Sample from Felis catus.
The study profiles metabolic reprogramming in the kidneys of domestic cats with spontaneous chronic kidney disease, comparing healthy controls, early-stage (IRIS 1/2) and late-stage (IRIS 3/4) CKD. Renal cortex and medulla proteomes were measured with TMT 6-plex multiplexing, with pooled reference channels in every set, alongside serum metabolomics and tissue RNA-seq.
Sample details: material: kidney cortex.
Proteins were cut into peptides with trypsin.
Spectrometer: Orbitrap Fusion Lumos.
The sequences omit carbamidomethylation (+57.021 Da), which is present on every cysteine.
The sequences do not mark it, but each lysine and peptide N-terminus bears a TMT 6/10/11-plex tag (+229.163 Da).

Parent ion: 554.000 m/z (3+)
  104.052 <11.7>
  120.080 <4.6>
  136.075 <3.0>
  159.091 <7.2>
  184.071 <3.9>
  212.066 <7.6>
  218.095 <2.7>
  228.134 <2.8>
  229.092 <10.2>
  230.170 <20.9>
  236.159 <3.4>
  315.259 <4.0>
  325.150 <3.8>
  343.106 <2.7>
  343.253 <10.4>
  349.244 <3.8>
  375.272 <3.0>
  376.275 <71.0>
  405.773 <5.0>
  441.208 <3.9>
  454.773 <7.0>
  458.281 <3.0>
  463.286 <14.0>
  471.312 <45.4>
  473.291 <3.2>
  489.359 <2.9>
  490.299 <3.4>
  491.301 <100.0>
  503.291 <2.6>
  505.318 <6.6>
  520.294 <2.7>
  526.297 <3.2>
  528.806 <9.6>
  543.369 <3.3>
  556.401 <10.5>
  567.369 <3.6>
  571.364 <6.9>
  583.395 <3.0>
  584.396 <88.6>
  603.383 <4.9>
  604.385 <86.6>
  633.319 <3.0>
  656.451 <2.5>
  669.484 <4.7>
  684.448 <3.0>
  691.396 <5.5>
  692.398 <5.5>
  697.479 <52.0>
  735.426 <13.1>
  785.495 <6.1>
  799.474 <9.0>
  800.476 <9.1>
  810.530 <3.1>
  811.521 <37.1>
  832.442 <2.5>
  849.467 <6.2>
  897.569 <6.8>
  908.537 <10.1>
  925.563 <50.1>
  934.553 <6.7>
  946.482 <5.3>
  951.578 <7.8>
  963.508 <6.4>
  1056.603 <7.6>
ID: IQLINNMLDK, 99%
Chemical formula: C68[13C]8H132N16[15N]2O20S
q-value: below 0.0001
Protein's organism: Felis catus
Measured neutral mass: 1658.978 Da
Residues whose order the peaks leave open: none
Peak identities: y1 +K (376.275) | y2 +D (491.301) | y3 +L (604.385) | y4 +M (735.426) | y5 +N (849.467) | y6 +N (963.508) | b1 +I (343.253) | b2 +Q (471.312) | b3 +L (584.396) | b4 +I (697.479) | b5 +N (811.521) | b6 +N (925.563) | b7 +M (1056.603) | y2-H2O (473.291) | y5-NH3 (832.442) | y6-NH3 (946.482) | b3-NH3 (567.369) | b6-NH3 (908.537) | a1 (315.259) | a3 (556.401) | a4 (669.484) | a6 (897.569) | IN internal (228.134) | NN internal (229.092) | Imm-M (104.052) | cleaved tag (230.170)